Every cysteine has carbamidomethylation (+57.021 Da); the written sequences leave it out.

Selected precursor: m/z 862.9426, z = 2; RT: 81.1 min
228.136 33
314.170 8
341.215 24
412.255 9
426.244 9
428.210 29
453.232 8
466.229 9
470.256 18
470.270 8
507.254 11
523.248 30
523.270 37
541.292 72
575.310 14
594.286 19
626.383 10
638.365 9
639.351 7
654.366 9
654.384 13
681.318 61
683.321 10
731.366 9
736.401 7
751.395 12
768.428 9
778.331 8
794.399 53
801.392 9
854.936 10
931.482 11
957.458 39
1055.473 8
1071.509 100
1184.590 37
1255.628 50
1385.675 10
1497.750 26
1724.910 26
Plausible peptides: {"LNLEAINYLSAGGDFK": 0.99}
Mods: none
Calculated mass: 1723.8781 Da
Explained intensity: 76%
Peaks accounted for:
228.136 33 b_2+
314.170 8 int(LEA)
341.215 24 b_3+
412.255 9 none
426.244 9 none
428.210 29 int(NLEA)
453.232 8 b_4-NH3+
466.229 9 y_4+
470.256 18 b_4+
470.270 8 none
507.254 11 none
523.248 30 y_5+
523.270 37 none
541.292 72 b_5+
575.310 14 none
594.286 19 y_6+
626.383 10 a_6+
638.365 9 none
639.351 7 none
654.366 9 none
654.384 13 b_6+
681.318 61 y_7+
683.321 10 none
731.366 9 none
736.401 7 none
751.395 12 b_7-NH3+
768.428 9 b_7+
778.331 8 none
794.399 53 y_8+
801.392 9 none
854.936 10 none
931.482 11 b_8+
957.458 39 y_9+
1055.473 8 none
1071.509 100 y_10+
1184.590 37 y_11+
1255.628 50 y_12+
1385.675 10 none
1497.750 26 y_14+
1724.910 26 none

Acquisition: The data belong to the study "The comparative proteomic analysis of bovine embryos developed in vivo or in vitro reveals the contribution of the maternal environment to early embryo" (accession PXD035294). Species sampled: Bos taurus. The sample: material: pool of 4 embryos; time: 8-12 cell stage. The protein sample was treated with trypsin for digestion. Instrument of acquisition: timsTOF.